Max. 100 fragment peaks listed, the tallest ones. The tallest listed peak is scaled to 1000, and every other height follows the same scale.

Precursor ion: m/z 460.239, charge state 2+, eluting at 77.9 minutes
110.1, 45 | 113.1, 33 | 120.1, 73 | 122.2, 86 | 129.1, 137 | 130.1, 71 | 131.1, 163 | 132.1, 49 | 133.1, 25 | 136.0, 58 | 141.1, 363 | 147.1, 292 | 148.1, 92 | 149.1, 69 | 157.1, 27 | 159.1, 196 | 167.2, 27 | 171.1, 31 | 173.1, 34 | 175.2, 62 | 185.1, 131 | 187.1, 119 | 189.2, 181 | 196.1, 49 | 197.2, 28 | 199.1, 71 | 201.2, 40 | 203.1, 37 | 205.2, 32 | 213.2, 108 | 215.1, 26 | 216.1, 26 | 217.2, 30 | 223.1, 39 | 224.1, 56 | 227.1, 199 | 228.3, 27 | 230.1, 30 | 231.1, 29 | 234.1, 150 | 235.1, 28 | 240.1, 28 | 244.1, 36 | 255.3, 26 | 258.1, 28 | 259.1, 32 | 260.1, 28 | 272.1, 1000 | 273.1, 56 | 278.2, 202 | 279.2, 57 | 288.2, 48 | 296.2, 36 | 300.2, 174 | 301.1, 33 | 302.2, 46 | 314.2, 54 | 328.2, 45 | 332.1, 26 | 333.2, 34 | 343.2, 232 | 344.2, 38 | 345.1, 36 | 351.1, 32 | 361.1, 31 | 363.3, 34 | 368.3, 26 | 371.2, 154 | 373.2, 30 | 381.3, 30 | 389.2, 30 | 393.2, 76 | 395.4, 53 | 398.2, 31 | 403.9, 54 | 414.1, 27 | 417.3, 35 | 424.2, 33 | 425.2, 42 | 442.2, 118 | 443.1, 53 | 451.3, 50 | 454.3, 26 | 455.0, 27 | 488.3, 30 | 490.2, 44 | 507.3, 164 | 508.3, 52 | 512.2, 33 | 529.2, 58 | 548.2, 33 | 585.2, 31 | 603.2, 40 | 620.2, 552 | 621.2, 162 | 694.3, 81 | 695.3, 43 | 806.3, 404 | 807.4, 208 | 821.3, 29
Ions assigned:
* 147.1 = y1
* 278.2 = y2
* 393.2 = y3
* 507.3 = y4
* 620.2 = y5
* 806.3 = y6
* 300.2 = b2
* 129.1 = y1-H2O
* 490.2 = y4-NH3
* 603.2 = y5-NH3
* 272.1 = a2
* 159.1 = immonium W
* 508.3 = y4 iso1
* 621.2 = y5 iso1
* 807.4 = y6 iso1
Rank 1: IWINDMK
Posterior probability: 99%
Molecular formula: C42H66N10O11S; Backbone bonds with an ion: 6 of 6; From protein: Protein strawberry notch homolog 1 (Sbno1, Q689Z5); Protein positions: 201-207; Precursor neutral mass: 918.463 Da

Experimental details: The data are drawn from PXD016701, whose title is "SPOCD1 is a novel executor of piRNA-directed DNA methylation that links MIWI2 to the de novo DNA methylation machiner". The sample was sourced from Mus musculus. The study asks how the piRNA-guided protein MIWI2 directs de novo DNA methylation of young transposable elements in male foetal germ cells. Anti-HA affinity purifications from foetal testes of mice carrying HA-tagged SPOCD1 were compared with the same purification from wild-type testes to find SPOCD1-associated proteins, with lysates treated with benzonase. Experimental condition: material: foetal testis; time: embryonic day 16.5; genotype: Spocd1 HA-tagged (Spocd1HA/+); treatment: benzonase; extract: anti-HA immunoprecipitation. The peptides come from proteins digested with trypsin. Data were collected with HCD fragmentation on Orbitrap Fusion Lumos. MS2 resolution: low (0.5 m/z tolerance).